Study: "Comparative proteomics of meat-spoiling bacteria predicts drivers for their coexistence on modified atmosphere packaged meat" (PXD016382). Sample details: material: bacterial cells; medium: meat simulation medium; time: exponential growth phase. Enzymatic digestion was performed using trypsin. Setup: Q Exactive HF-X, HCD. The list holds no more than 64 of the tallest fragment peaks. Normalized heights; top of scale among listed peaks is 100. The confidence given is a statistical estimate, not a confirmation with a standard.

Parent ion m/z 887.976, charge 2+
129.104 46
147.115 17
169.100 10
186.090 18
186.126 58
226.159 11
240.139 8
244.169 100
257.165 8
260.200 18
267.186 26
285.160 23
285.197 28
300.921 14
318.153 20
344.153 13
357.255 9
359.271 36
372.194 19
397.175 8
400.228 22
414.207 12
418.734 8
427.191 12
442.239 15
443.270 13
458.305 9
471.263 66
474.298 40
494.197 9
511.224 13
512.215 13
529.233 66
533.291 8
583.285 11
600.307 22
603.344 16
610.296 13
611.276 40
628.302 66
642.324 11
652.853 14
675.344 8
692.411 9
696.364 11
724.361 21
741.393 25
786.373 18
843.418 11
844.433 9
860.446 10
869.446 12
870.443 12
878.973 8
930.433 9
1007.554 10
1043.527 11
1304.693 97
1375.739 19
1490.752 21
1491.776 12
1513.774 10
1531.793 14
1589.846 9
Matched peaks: 129.104 y1-H2O, 147.115 y1, 169.100 b2-NH3, 186.126 b2, 226.159 y2-H2O, 240.139 internal APA, 244.169 y2, 267.186 b3-H2O, 285.197 b3, 357.255 y3, 400.228 b4, 427.191 internal PAEE, 443.270 a5, 458.305 y4, 471.263 b5, 652.853 y12++, 692.411 y6, 878.973 precursor-H2O++, 1007.554 y9, 1304.693 y12, 1375.739 y13, 1490.752 y14, 1513.774 b15-H2O, 1531.793 b15, 1589.846 y15
Leading candidate: GKVDAPAEESVYATLPK
Confidence: almost certain
Chemical formula: C79H127N19O27
Calculated mass: 1773.9149 Da
Bonds covered: 10 of 16
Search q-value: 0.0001
Taxon: Brochothrix thermosphacta
Stretches of unproven order: G1-K2, P6-E8, E9-V11, Y12-A13